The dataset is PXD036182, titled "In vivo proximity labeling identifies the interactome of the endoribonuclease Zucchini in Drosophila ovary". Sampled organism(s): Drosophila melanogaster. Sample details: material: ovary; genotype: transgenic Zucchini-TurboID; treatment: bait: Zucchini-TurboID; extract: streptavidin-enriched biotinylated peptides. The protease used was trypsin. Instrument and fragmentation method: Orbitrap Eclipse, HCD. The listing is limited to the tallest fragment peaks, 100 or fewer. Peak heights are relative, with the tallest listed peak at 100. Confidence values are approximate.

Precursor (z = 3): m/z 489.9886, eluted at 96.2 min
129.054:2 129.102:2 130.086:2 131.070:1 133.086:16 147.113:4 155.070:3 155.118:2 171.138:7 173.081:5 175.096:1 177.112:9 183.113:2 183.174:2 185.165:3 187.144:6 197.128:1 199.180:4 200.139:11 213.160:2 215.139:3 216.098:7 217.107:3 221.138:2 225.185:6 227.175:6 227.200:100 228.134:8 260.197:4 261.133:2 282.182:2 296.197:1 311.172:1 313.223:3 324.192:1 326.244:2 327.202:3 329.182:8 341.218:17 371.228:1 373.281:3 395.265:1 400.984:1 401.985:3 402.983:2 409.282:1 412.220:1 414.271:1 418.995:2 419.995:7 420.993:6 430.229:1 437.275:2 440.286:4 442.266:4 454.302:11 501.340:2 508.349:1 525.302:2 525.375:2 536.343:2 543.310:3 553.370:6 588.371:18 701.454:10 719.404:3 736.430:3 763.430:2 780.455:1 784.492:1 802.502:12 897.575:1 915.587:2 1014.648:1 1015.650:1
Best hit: NLLLVITLSQLIK, probability 99%
Chemical formula: C69H126N16O18 | Calculated mass: 1466.9436 Da | Share of listed intensity explained: 38% | Cleavages seen: 11 of 12 | Source protein: Eukaryotic translation initiation factor 3 subunit F-1 (eIF3f1, Q9VN50) | Location: 253-265 | Protein's organism: Drosophila melanogaster | Neutral mass: 1466.944 Da | Order not fixed by the main ion series: N1-L2
Annotation: 129.10 is y1-H2O, 130.09 is y1-NH3, 147.11 is y1, 187.14 is y3++, 200.14 is a2, 228.13 is b2, 260.20 is y2, 311.17 is int LSQ-H2O, 313.22 is a3, 324.19 is b3-NH3, 326.24 is int LLV, 329.18 is int LSQ, 341.22 is b3, 373.28 is y3, 430.23 is int TLSQ, 437.28 is b4-NH3, 442.27 is int LSQL, 454.30 is b4, 501.34 is y4, 525.38 is a5, 536.34 is b5-NH3, 553.37 is b5, 588.37 is y5, 701.45 is y6, 784.49 is y7-H2O, 802.50 is y7, 897.58 is y8-H2O, 915.59 is y8, 1014.65 is y9, 1015.65 is y9 iso1